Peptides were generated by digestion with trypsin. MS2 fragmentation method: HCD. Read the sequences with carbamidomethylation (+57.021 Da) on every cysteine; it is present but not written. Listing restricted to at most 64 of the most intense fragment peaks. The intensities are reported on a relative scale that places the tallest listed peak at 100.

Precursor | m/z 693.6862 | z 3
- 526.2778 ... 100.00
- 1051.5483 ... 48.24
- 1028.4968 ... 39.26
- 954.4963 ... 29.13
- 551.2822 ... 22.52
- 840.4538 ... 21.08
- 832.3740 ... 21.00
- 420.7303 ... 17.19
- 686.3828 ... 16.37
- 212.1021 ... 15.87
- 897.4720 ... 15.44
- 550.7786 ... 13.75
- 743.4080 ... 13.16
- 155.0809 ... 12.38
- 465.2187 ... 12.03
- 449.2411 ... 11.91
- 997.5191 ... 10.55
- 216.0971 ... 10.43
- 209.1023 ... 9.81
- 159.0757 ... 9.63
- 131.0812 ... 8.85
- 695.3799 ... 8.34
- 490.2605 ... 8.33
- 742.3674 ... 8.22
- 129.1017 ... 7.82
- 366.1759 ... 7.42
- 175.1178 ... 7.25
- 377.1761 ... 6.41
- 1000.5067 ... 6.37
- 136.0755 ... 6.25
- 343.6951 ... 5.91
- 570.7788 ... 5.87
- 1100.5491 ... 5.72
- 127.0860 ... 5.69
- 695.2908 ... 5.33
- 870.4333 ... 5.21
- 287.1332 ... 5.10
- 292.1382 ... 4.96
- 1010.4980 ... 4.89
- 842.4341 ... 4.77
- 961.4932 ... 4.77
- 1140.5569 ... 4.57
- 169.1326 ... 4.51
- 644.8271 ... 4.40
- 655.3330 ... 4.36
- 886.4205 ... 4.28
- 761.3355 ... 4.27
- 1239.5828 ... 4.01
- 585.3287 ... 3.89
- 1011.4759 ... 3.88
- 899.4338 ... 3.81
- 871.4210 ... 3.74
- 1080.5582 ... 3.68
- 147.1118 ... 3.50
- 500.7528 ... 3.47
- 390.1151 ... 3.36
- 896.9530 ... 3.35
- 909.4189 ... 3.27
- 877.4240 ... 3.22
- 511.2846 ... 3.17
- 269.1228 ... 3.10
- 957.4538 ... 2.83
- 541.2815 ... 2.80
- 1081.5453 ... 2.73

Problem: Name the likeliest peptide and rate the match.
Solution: SAGASGSKDAPVPGGPGPVLSDR
Confidence in the match: very high

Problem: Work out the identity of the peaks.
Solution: 175.1178 = y1, 377.1761 = y3, 490.2605 = y4, 686.3828 = y6, 343.6951 = y6^2+, 743.4080 = y7, 840.4538 = y8, 420.7303 = y8^2+, 897.4720 = y9, 449.2411 = y9^2+, 954.4963 = y10, 1051.5483 = y11, 526.2778 = y11^2+, 896.9530 = y19^2+, 159.0757 = b2, 216.0971 = b3, 287.1332 = b4, 761.3355 = b9, 832.3740 = b10, 465.2187 = b11^2+, 1028.4968 = b12, 1239.5828 = b15, 269.1228 = b4-H2O, 1011.4759 = b12-NH3, 131.0812 = a2, 1000.5067 = a12, 127.0860 = internal PG-CO, 155.0809 = internal PG, 212.1021 = internal PGG, 366.1759 = internal PGGPG

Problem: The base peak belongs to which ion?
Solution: m/z 526.2778 is y11^2+: the last 11 residues (PGGPGPVLSDR), charge 2+.